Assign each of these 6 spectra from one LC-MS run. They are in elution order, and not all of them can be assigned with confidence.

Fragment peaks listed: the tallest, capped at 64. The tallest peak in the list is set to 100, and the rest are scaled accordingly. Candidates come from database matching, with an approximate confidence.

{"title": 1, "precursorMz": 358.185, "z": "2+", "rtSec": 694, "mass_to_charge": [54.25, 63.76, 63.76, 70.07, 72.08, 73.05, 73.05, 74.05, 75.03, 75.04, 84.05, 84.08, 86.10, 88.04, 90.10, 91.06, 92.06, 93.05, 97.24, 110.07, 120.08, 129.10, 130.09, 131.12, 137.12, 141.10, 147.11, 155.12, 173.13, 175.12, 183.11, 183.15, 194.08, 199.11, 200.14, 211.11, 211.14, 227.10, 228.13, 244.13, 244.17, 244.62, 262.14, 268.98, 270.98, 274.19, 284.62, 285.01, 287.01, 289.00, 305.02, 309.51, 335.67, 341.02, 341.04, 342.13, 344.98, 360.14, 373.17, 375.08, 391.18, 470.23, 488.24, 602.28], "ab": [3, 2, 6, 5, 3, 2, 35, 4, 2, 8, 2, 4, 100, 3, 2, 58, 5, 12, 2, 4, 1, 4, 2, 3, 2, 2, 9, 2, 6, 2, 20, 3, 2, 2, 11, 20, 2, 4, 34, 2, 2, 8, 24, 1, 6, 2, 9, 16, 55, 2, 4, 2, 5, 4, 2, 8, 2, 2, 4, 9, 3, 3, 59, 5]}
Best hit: unidentified

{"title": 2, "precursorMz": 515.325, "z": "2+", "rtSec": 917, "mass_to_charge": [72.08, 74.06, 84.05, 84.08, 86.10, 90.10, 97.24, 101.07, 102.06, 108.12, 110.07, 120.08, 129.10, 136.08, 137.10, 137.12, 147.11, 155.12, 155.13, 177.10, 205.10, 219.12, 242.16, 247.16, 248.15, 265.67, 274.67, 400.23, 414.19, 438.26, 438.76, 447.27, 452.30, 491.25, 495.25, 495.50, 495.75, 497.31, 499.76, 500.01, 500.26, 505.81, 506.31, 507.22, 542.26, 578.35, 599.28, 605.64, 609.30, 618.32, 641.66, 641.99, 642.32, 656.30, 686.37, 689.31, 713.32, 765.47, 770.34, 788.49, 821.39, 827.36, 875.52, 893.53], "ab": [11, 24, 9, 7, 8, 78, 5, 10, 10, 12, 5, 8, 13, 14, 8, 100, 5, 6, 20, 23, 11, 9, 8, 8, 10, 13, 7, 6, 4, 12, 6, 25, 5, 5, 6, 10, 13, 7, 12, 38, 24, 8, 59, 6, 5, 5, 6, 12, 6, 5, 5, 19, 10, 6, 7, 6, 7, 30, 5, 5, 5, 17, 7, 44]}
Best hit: K[+8.0142]QFR[+10.0083]PLSK[+8.0142] (99%)
Fragment annotation: Q-NH3 immonium at 84.05; L/I immonium at 86.10; Q immonium at 101.07; F immonium at 120.08; y1-H2O at 137.12; y1 at 155.13; y2 at 242.16; b2-H2O at 247.16; b2-NH3 at 248.15; b7++ at 438.26; y7-NH3++ at 438.76; y7++ at 447.27; y4 at 452.30; parent-H2O++ at 506.31; b4 at 578.35; y6 at 765.47; b6 at 788.49; b7 at 875.52; y7 at 893.53

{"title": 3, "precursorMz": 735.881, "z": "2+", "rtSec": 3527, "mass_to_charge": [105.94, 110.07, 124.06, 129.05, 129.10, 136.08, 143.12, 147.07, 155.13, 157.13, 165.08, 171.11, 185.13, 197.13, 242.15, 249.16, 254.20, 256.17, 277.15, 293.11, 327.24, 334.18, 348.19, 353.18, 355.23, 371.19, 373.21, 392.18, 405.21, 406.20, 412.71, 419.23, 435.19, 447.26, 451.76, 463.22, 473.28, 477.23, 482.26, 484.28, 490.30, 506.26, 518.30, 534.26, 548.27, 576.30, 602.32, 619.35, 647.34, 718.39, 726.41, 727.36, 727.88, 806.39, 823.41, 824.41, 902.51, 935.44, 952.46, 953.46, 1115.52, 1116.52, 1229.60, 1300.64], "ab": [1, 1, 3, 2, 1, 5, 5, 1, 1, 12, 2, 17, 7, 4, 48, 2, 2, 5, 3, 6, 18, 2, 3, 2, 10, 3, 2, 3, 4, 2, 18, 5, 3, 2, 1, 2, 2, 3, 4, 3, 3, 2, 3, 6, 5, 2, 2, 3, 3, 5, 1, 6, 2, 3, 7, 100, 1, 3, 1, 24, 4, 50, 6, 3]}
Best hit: VAAIYEPPQESTR[+10.0083] (99%)
Fragment annotation: Y immonium at 136.08; a2 at 143.12; b2 at 171.11; y1 at 185.13; b3 at 242.15; int. IY-CO at 249.16; int. AAI at 256.17; int. IY at 277.15; int. YE at 293.11; a4 at 327.24; int. AIY at 348.19; b4 at 355.23; y3 at 373.21; int. IYE at 406.20; y7++ at 412.71; int. AAIY at 419.23; y8++ at 477.23; a5 at 490.30; b5 at 518.30; a6 at 619.35; b6 at 647.34; y6 at 727.36; y7 at 824.41; y8-H2O at 935.44; y8 at 953.46; y9 at 1116.52; y10 at 1229.60; y11 at 1300.64

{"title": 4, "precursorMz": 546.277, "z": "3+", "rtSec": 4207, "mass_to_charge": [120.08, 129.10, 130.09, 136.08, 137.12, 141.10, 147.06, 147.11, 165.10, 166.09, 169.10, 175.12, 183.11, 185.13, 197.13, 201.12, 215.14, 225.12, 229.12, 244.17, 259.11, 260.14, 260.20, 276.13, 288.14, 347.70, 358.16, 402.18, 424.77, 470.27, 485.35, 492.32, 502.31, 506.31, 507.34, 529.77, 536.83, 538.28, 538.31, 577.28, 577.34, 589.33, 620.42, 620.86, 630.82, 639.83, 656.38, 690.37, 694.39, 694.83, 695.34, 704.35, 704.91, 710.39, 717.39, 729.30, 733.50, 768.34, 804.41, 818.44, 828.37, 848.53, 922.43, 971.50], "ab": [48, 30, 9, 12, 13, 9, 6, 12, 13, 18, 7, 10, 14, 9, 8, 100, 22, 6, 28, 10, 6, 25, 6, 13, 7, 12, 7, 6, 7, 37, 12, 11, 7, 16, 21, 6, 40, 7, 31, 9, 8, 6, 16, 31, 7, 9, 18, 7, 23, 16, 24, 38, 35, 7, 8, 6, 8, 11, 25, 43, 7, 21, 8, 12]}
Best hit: DLEEDHAC[+125.0477]IPLKK selected as M+1 (55%)
Fragment annotation: y1-H2O at 129.10; y1-NH3 at 130.09; y1 at 147.11; a2 at 201.12; b2 at 229.12; b3 at 358.16; y4 at 485.35; y10-H2O++ at 630.82; y10++ at 639.83; y11-H2O++ at 695.34; y11++ at 704.35

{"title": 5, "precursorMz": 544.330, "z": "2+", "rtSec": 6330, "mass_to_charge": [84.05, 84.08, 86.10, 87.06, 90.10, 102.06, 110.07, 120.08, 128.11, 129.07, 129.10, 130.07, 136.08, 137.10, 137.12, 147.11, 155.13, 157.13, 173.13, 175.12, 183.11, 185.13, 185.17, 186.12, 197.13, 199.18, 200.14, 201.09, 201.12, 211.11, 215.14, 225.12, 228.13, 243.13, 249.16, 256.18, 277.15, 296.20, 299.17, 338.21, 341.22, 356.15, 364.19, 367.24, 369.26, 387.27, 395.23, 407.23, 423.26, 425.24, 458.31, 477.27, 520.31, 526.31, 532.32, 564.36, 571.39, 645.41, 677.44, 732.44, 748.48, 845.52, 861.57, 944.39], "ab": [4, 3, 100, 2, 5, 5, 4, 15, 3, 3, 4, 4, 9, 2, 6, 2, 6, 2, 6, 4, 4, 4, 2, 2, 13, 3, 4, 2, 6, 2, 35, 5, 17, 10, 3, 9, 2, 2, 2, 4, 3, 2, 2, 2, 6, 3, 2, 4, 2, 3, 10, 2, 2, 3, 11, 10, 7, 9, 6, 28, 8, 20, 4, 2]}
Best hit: EILSLYLTK[+8.0142] (99%)
Fragment annotation: E-H2O immonium at 84.05; L/I immonium at 86.10; a1 at 102.06; Y immonium at 136.08; y1-H2O at 137.12; y1 at 155.13; int. LS-CO at 173.13; int. LS-H2O at 183.11; int. LS at 201.12; a2 at 215.14; b2-H2O at 225.12; b2 at 243.13; int. LY-CO at 249.16; y2 at 256.18; int. LY at 277.15; b3-H2O at 338.21; int. SLY at 364.19; y3 at 369.26; y7++ at 423.26; b4-H2O at 425.24; int. LSLY at 477.27; y4 at 532.32; y5 at 645.41; y6 at 732.44; y7 at 845.52

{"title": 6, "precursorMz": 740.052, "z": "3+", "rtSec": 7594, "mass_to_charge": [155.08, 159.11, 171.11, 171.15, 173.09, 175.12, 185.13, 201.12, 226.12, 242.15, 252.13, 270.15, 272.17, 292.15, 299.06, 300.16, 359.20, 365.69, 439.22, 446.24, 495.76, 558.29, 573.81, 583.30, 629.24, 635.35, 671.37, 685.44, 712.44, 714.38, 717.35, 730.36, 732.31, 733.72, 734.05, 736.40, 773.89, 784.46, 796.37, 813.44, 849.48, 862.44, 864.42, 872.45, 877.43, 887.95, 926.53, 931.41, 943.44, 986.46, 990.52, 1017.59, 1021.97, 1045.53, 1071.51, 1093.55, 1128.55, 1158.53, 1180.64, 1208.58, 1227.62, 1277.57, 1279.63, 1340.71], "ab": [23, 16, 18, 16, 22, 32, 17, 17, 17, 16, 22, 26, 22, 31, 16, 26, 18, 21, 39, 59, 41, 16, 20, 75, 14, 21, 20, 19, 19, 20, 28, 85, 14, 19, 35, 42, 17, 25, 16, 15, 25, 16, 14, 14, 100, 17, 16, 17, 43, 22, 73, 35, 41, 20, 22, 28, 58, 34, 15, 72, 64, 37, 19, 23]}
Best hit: KSVQDLLGDDGVLFFHSSPR selected as M+1 (99%)
Fragment annotation: int. LG at 171.11; y1 at 175.12; y2 at 272.17; y5++ at 292.15; y3 at 359.20; y6++ at 365.69; y7++ at 439.22; y4 at 446.24; y8++ at 495.76; b5 at 558.29; y10++ at 573.81; y5 at 583.30; b6 at 671.37; y13++ at 717.35; y6 at 730.36; parent-H2O+++ at 733.72; parent-NH3+++ at 734.05; y14++ at 773.89; b7 at 784.46; y7 at 877.43; y16++ at 887.95; y8 at 990.52; b11 at 1128.55; b12 at 1227.62; b13 at 1340.71

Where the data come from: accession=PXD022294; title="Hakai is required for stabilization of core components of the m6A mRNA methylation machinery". The biological source of the sample is Drosophila melanogaster. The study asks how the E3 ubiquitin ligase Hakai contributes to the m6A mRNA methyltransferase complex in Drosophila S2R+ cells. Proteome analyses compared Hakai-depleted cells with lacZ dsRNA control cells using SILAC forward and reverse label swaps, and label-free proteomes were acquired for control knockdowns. Recorded for this sample: strain: S2R+; material: cells; silac mix: Hakai knockdown (heavy) vs lacZ control knockdown (light), forward. For digestion, trypsin was used. Recorded with HCD fragmentation (instrument: Q Exactive Plus).